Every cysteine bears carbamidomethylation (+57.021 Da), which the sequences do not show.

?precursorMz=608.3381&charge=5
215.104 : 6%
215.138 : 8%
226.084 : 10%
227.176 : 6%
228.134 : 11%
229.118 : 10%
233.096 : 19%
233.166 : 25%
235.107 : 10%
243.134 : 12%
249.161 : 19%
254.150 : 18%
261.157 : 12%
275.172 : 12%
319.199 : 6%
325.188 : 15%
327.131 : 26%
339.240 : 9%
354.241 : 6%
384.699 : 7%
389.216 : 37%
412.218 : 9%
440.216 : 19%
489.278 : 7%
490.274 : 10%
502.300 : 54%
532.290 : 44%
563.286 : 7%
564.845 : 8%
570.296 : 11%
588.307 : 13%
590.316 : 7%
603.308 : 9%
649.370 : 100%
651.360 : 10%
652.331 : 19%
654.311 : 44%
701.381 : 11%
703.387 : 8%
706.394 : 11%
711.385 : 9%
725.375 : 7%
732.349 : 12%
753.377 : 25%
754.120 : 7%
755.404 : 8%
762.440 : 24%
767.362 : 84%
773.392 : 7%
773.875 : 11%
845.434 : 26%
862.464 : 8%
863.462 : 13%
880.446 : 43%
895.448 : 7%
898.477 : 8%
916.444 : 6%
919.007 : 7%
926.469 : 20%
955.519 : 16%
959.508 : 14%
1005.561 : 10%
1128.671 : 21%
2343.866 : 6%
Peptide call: DPNIDVVYIGVVHTHHLPVGLLFLNAGK
P(correct): 90%
Mass error: -0.3 ppm
Bond coverage: 10 of 27
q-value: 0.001
Source protein: Trans-1,2-dihydrobenzene-1,2-diol dehydrogenase (dhdh.1, Q7T379)
Organism: Danio rerio
Order not fixed by the main ion series: D1-N3, D5-V6, I9-L17, P18-L22, A26-K28
Explained peaks:
215.104 : 6% [?]
215.138 : 8% [?]
226.084 : 10% [?]
227.176 : 6% [?]
228.134 : 11% [?]
229.118 : 10% [?]
233.096 : 19% [?]
233.166 : 25% [?]
235.107 : 10% [?]
243.134 : 12% [?]
249.161 : 19% [?]
254.150 : 18% [PVG internal]
261.157 : 12% [?]
275.172 : 12% [y3+]
319.199 : 6% [?]
325.188 : 15% [y6++]
327.131 : 26% [b3+]
339.240 : 9% [?]
354.241 : 6% [?]
384.699 : 7% [?]
389.216 : 37% [y4+]
412.218 : 9% [a4+]
440.216 : 19% [b4+]
489.278 : 7% [?]
490.274 : 10% [?]
502.300 : 54% [y5+]
532.290 : 44% [?]
563.286 : 7% [?]
564.845 : 8% [y11++]
570.296 : 11% [?]
588.307 : 13% [?]
590.316 : 7% [?]
603.308 : 9% [?]
649.370 : 100% [y6+]
651.360 : 10% [?]
652.331 : 19% [?]
654.311 : 44% [b6+]
701.381 : 11% [?]
703.387 : 8% [?]
706.394 : 11% [?]
711.385 : 9% [?]
725.375 : 7% [?]
732.349 : 12% [?]
753.377 : 25% [b7+]
754.120 : 7% [?]
755.404 : 8% [?]
762.440 : 24% [?]
767.362 : 84% [?]
773.392 : 7% [?]
773.875 : 11% [?]
845.434 : 26% [?]
862.464 : 8% [?]
863.462 : 13% [?]
880.446 : 43% [?]
895.448 : 7% [?]
898.477 : 8% [?]
916.444 : 6% [b8+]
919.007 : 7% [?]
926.469 : 20% [?]
955.519 : 16% [?]
959.508 : 14% [?]
1005.561 : 10% [?]
1128.671 : 21% [y11+]
2343.866 : 6% [?]

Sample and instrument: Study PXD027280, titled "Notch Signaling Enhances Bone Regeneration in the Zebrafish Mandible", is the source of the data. Material from Danio rerio was analysed. Peptides were produced with trypsin as the protease. Tandem mass spectra were obtained on Q Exactive HF. The peak lists were processed by MaxQuant, which moves fragments of known charge to their 1+ m/z.